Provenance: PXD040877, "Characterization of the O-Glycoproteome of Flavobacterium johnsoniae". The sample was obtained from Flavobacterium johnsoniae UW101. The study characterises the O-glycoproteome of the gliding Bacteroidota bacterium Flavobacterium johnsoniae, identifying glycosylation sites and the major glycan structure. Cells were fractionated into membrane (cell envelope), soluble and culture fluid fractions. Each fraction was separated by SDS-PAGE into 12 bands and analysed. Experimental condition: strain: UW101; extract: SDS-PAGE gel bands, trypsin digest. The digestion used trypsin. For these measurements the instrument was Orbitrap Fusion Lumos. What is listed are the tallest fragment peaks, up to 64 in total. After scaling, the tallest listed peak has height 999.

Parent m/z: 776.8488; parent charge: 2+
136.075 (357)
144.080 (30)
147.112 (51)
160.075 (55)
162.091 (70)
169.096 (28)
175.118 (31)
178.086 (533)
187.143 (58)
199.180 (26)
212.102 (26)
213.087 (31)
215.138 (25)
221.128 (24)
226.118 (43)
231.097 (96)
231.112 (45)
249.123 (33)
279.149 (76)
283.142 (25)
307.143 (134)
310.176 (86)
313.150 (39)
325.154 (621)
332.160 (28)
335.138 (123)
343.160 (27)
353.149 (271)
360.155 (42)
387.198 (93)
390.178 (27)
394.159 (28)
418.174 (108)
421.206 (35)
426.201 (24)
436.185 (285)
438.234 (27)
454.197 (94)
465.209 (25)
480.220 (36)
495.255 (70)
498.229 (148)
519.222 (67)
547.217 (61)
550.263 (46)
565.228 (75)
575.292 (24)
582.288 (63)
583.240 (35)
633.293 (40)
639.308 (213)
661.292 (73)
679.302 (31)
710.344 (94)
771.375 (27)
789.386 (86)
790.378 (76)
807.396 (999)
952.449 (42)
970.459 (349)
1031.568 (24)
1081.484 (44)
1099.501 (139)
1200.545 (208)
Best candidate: (ac)-YFTEYPAGSGQYK 0.90
PTMs: acetylation on the N-terminus
Chemical formula: C73H97N15O23
Mass error: -3.3 ppm
Bonds covered: 11 of 12
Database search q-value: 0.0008
Source protein: RagB/SusD domain protein (Fjoh_0404, A5FMX2)
Location: 300-312
Stretches of unproven order: Y1-F2
Assigned peaks:
136.075 Y immonium
147.112 y1
169.096 PA internal
178.086 a1
213.087 TE-H2O internal
221.128 FT-CO internal
226.118 PAG internal
231.097 TE internal
231.112 FT-H2O internal
249.123 FT internal
310.176 y2
313.150 PAGS internal
325.154 a2
332.160 YPA internal
335.138 b2-H2O
353.149 b2
394.159 TEY internal
421.206 y3-NH3
426.201 a3
436.185 b3-H2O
438.234 y3
454.197 b3
495.255 y4
498.229 PAGSGQ internal
565.228 b4-H2O
582.288 y5
583.240 b4
639.308 y6
710.344 y7
789.386 y8-H2O
790.378 y8-NH3
807.396 y8
952.449 y9-H2O
970.459 y9
1081.484 y10-H2O
1099.501 y10
1200.545 y11